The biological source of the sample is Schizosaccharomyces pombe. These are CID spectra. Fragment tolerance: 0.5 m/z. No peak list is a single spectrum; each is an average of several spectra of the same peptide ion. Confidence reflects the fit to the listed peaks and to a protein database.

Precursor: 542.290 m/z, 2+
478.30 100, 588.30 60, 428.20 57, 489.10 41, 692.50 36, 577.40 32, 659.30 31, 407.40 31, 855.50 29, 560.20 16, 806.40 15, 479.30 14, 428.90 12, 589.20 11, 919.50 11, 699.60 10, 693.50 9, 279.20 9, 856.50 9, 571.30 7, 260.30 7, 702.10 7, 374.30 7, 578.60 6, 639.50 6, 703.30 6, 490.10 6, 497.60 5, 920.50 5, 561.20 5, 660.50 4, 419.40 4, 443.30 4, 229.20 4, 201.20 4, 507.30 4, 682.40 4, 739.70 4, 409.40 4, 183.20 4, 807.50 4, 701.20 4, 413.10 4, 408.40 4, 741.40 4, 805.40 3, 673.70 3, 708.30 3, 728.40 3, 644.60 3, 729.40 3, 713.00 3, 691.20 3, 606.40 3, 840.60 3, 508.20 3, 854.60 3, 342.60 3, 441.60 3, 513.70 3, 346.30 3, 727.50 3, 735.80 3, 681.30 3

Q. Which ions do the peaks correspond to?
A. 201.20 [a2]; 229.20 [b2]; 260.30 [y2]; 374.30 [b3-H2O]; 407.40 [y3]; 408.40 [y3 isotope]; 428.20 [y7++]; 478.30 [y4]; 479.30 [y4 isotope]; 507.30 [b4]; 577.40 [y5]; 578.60 [y5 isotope]; 588.30 [b5-H2O]; 589.20 [b5-H2O isotope]; 606.40 [b5]; 659.30 [b6-H2O]; 692.50 [y6]; 693.50 [y6 isotope]; 806.40 [b7-H2O]; 807.50 [b7-H2O isotope]; 855.50 [y7]; 856.50 [y7 isotope]; 919.50 [b8-H2O]; 920.50 [b8-H2O isotope]

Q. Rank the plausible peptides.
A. EVYDVAFLK
Match confidence: almost certain, 99%
Alternative assignments: none

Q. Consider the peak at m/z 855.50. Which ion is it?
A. At m/z 855.50: y7, corresponding to the last 7 residues (YDVAFLK), charge 1+.